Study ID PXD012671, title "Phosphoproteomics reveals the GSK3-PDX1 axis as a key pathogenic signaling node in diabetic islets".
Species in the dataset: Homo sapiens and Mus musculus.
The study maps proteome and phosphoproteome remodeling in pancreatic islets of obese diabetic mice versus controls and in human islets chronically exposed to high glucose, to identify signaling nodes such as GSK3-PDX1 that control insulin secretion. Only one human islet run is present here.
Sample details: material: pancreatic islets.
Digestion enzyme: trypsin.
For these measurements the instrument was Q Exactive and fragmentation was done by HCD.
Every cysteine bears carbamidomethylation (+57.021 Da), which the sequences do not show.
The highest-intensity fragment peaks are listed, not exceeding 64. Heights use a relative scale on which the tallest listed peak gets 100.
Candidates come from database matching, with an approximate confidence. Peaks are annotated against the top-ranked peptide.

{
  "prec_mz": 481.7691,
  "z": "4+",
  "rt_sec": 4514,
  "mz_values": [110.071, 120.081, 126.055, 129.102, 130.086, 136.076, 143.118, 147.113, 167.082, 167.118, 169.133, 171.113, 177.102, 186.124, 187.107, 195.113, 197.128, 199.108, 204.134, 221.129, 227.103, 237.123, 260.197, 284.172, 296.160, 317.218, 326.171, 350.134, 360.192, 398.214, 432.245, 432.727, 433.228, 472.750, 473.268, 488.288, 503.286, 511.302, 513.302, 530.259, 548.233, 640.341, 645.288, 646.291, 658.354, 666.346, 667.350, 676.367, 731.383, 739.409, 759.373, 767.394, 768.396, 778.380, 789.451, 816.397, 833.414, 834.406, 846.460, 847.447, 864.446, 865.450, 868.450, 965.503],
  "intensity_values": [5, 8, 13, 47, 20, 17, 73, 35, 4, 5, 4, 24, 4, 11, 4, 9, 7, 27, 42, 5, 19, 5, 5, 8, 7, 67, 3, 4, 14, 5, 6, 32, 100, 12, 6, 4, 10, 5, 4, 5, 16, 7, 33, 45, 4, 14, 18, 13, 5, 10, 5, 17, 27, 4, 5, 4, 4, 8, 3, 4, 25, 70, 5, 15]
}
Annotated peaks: y1 +K 147.113 | y2 +H 284.172 | y3 +N 398.214 | y4 +L 511.302 | y5 +E 640.341 | y6 +V 739.409 | y7 +E 868.450 | y8 +P 965.503 | b2 +GI 171.113 | y1-H2O 129.102 | y1-NH3 130.086 | a2 143.118 | int(PEV) 326.171 | int(PVY) 360.192 | int(KPVY) 488.288 | imm H 110.071 | imm Y 136.076
Call: GISTKPVYIPEVELNHK - confident
Formula: C88H142N22O26
Calculated mass: 1923.0466 Da
Share of listed intensity explained: 28%
Neutral mass: 1923.047 Da
Order not fixed by the main ion series: G1-I2, S3-I9